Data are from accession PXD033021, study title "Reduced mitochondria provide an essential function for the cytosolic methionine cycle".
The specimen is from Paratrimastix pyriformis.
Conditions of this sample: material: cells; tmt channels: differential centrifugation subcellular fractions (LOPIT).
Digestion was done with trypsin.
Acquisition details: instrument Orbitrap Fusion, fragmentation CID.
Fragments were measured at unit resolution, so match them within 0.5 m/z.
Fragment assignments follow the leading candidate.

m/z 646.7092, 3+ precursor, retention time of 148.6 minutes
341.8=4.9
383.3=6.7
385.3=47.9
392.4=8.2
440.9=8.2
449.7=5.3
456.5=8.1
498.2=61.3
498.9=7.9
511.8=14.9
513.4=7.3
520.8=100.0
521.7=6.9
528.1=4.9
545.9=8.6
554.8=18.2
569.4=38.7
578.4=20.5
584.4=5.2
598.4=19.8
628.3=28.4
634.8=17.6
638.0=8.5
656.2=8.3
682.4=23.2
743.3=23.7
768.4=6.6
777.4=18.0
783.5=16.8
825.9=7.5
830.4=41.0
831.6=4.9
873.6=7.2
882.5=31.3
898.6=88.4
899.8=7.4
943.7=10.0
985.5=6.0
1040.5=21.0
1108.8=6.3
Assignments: [(385.3, "y3+"), (513.4, "y4+"), (628.3, "y5+"), (743.3, "y6+"), (830.4, "y7+"), (943.7, "y8+"), (1040.5, "y9+"), (520.8, "y9++"), (578.4, "y10++"), (456.5, "b2+"), (569.4, "b3+"), (682.4, "b4+"), (783.5, "b5+"), (392.4, "b5++"), (898.6, "b6+"), (498.2, "b7++"), (1108.8, "b8+"), (554.8, "b8++"), (598.4, "b9++"), (656.2, "b10++"), (777.4, "b12++"), (825.9, "b13++"), (882.5, "b14++"), (511.8, "y9-H2O++"), (545.9, "b8-H2O++"), (768.4, "b12-H2O++"), (873.6, "b14-H2O++"), (899.8, "b6+ 13C")]
Likeliest peptide: [TMT6plex]-LLILTDPLSDN[Deamidated]QPIR (prob. 0.75); or [TMT6plex]-LLILTDPLSDNQ[Deamidated]PIR (prob. 0.25)
Positional isomers that this scan does not fully resolve.
Neutral mass: 1937.106 Da